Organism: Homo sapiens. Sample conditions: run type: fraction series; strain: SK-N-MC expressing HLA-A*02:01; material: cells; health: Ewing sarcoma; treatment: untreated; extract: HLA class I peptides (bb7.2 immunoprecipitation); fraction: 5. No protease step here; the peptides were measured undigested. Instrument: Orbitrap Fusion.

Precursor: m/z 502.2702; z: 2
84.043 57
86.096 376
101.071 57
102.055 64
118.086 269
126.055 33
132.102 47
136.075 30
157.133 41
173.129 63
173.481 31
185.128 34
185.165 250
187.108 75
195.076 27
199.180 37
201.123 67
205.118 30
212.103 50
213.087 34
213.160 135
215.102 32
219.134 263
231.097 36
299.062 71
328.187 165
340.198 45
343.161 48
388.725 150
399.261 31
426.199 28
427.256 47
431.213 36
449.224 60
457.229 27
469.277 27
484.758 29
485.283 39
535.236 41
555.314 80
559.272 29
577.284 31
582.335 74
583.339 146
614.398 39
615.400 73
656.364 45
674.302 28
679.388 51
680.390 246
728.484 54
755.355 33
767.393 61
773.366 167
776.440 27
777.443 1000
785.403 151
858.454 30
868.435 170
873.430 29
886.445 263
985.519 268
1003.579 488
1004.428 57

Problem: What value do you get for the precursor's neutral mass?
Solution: By the relation M = (m/z − 1.00728) × 2, M is 1002.526 Da.

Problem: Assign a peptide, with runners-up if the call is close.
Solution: VIDVQTETV
Match confidence: 99%

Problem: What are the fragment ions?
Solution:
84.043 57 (imm(E-H2O))
86.096 376 (imm(L/I))
101.071 57 (imm(Q))
102.055 64 (imm(E))
118.086 269 (y1)
126.055 33 (?)
132.102 47 (?)
136.075 30 (?)
157.133 41 (?)
173.129 63 (?)
173.481 31 (?)
185.128 34 (?)
185.165 250 (a2)
187.108 75 (int(DV-CO))
195.076 27 (?)
199.180 37 (?)
201.123 67 (y2-H2O)
205.118 30 (?)
212.103 50 (?)
213.087 34 (int(TE-H2O))
213.160 135 (b2)
215.102 32 (int(DV))
219.134 263 (y2)
231.097 36 (int(TE))
299.062 71 (?)
328.187 165 (b3)
340.198 45 (?)
343.161 48 (int(DVQ))
388.725 150 (?)
399.261 31 (a4)
426.199 28 (?)
427.256 47 (b4)
431.213 36 (y4-H2O)
449.224 60 (y4)
457.229 27 (?)
469.277 27 (?)
484.758 29 (?)
485.283 39 (?)
535.236 41 (?)
555.314 80 (b5)
559.272 29 (y5-H2O)
577.284 31 (y5)
582.335 74 (?)
583.339 146 (?)
614.398 39 (?)
615.400 73 (?)
656.364 45 (b6)
674.302 28 (?)
679.388 51 (?)
680.390 246 (?)
728.484 54 (?)
755.355 33 (?)
767.393 61 (b7-H2O)
773.366 167 (y7-H2O)
776.440 27 (?)
777.443 1000 (?)
785.403 151 (b7)
858.454 30 (a8)
868.435 170 (b8-H2O)
873.430 29 (?)
886.445 263 (b8)
985.519 268 (?)
1003.579 488 (?)
1004.428 57 (?)
Probable co-eluting peptide: LLPPPPRVGG (2+), giving y5 485.283, y6 582.335, y7 679.388, y8 776.440